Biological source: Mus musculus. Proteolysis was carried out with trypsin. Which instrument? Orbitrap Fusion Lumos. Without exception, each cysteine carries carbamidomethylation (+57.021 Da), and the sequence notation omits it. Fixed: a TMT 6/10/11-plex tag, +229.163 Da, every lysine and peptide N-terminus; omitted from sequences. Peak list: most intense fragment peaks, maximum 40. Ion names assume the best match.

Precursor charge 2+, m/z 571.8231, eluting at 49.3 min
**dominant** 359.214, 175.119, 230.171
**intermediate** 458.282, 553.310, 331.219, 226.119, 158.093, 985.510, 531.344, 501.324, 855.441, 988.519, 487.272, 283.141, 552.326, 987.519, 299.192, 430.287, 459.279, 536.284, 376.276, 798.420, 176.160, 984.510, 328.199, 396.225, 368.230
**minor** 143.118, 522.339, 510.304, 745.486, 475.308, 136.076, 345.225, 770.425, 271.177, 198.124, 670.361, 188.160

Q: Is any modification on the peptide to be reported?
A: No, none.

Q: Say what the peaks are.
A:
175.119 y1
345.225 y3
359.214 b1
458.282 b2
670.361 b4
798.420 b5
855.441 b6
158.093 y1-NH3
271.177 y2-NH3
328.199 y3-NH3
553.310 y5-NH3
331.219 a1
430.287 a2
770.425 a5
198.124 internal-PQ-CO
226.119 internal-PQ
283.141 internal-PQG
396.225 internal-PQGL
230.171 intact tag

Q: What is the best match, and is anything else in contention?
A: EVDPQGLR
Certainty: 99%

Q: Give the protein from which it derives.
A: Dynamin-2 (Dnm2, P39054), residues 192 to 199; number of other genes with the same peptide: 1.

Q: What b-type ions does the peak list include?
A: b1, b2, b4, b5 and b6.

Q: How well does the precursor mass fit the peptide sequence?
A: The computed m/z is 571.8220; the error is therefore +1.9 ppm.

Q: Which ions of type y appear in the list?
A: y1 and y3.